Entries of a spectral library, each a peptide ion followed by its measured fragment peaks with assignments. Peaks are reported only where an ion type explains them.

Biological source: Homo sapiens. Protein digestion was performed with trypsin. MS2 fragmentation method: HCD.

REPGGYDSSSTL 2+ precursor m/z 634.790
132.102 = 29 <y1>
136.076 = 25 <imm. Y>
157.061 = 7 <internal-SS-18>
161.092 = 13 <internal-ST-28>
171.077 = 16 <internal-ST-18>
175.071 = 7 <internal-SS>
189.087 = 22 <internal-ST>
203.066 = 5 <internal-DS>
215.139 = 16 <y2-18>
233.150 = 64 <y2>
279.097 = 6 <internal-YD>
286.151 = 32 <b2>
302.171 = 4 <y3-18>
320.180 = 4 <y3>
330.658 = 5 <b6^2+>
388.172 = 27 <b7^2+>
422.683 = 8 <b8-18^2+>
431.689 = 13 <b8^2+>
440.225 = 10 <b4>
466.199 = 9 <b9-18^2+>
490.191 = 11 <internal-PGGYD>
497.246 = 33 <b5>
560.237 = 7 <b11-18^2+>
632.316 = 10 <a6>
660.311 = 39 <b6>
775.337 = 100 <b7>
834.376 = 7 <a8>
844.360 = 20 <b8-18>
862.370 = 43 <b8>
921.407 = 36 <a9>
931.390 = 28 <b9-18>
949.401 = 59 <b9>
1008.439 = 38 <a10>
1018.422 = 61 <b10-18>
1036.434 = 52 <b10>
1109.486 = 18 <a11>
1119.464 = 16 <b11-18>
1137.483 = 19 <b11>
Chance of being right: 99%

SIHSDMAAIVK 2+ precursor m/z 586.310
110.071 = 100 <imm. H>
129.102 = 48 <y1-18>
130.086 = 31 <y1-17>
147.113 = 81 <y1>
173.128 = 82 <a2>
197.104 = 4 <internal-HS-28>
201.125 = 6 <b2>
225.099 = 12 <internal-HS>
228.170 = 7 <y2-18>
246.181 = 62 <y2>
251.151 = 5 <internal-IH>
318.112 = 4 <internal-DMA>
320.171 = 18 <b3-18>
338.183 = 40 <b3>
340.125 = 6 <internal-HSD>
359.264 = 9 <y3>
389.149 = 8 <internal-DMAA>
405.143 = 7 <internal-SDMA>
425.214 = 9 <b4>
430.300 = 8 <y4>
471.166 = 5 <internal-HSDM>
477.247 = 20 <y9-18^2+>
486.252 = 92 <y9^2+>
501.340 = 5 <y5>
522.231 = 4 <b5-18>
540.242 = 17 <b5>
577.306 = 5 <prec-18^2+>
632.385 = 6 <y6>
653.277 = 3 <b6-18>
671.283 = 16 <b6>
724.310 = 6 <b7-18>
742.318 = 51 <b7>
747.405 = 16 <y7>
785.364 = 7 <a8>
795.346 = 11 <b8-18>
813.356 = 97 <b8>
834.439 = 64 <y8>
898.450 = 7 <a9>
908.427 = 7 <b9-18>
926.439 = 24 <b9>
953.485 = 4 <y9-18>
971.495 = 31 <y9>
1025.500 = 5 <b10>
Chance of being right: 99%

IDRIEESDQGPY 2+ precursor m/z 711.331
101.071 = 7 <imm. Q>
127.087 = 12 <internal-GP-28>
136.076 = 11 <imm. Y>
155.081 = 23 <internal-GP>
182.082 = 4 <y1>
279.134 = 100 <y2>
336.155 = 28 <y3>
385.222 = 6 <b3>
572.267 = 5 <b10^2+>
627.347 = 10 <b5>
728.389 = 6 <a6>
756.390 = 12 <b6>
940.438 = 5 <b8-18>
958.446 = 67 <b8>
1086.505 = 43 <b9>
1115.531 = 29 <a10>
1125.515 = 5 <b10-18>
1143.528 = 82 <b10>
Chance of being right: 99%

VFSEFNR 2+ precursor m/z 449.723
112.087 = 1 <imm. R-17>
120.081 = 58 <imm. F>
158.092 = 1 <y1-17>
175.119 = 8 <y1>
189.087 = 2 <internal-SE-28>
207.113 = 2 <internal-FS-28>
217.082 = 2 <internal-SE>
219.149 = 40 <a2>
235.107 = 2 <internal-FS>
247.144 = 8 <b2>
262.119 = 2 <internal-FN>
272.135 = 5 <y2-17>
289.162 = 2 <y2>
346.140 = 1 <internal-FSE-18>
364.152 = 2 <internal-FSE>
391.185 = 1 <y6-18^2+>
419.204 = 4 <y3-17>
436.230 = 11 <y3>
547.261 = 1 <y4-18>
565.273 = 11 <y4>
634.296 = 3 <y5-18>
635.280 = 3 <y5-17>
652.305 = 100 <y5>
781.366 = 6 <y6-18>
782.348 = 2 <y6-17>
799.373 = 45 <y6>
Chance of being right: 99%

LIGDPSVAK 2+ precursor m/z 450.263
129.102 = 8 <y1-18>
130.086 = 3 <y1-17>
147.113 = 7 <y1>
157.097 = 2 <internal-PS-28>
159.113 = 6 <internal-SV-28>
167.082 = 4 <internal-PS-18>
185.092 = 7 <internal-PS>
187.108 = 4 <internal-SV>
199.181 = 100 <a2>
200.140 = 2 <y2-18>
218.150 = 13 <y2>
227.175 = 11 <b2>
266.150 = 8 <internal-PSV-18>
270.108 = 3 <internal-GDP>
284.161 = 6 <internal-PSV>
286.140 = 2 <internal-IGD>
317.219 = 13 <y3>
355.198 = 11 <internal-PSVA>
357.141 = 8 <internal-GDPS>
404.250 = 5 <y4>
483.297 = 5 <y5-18>
501.303 = 84 <y5>
616.328 = 5 <y6>
673.352 = 81 <y7>
786.434 = 23 <y8>
Chance of being right: 99%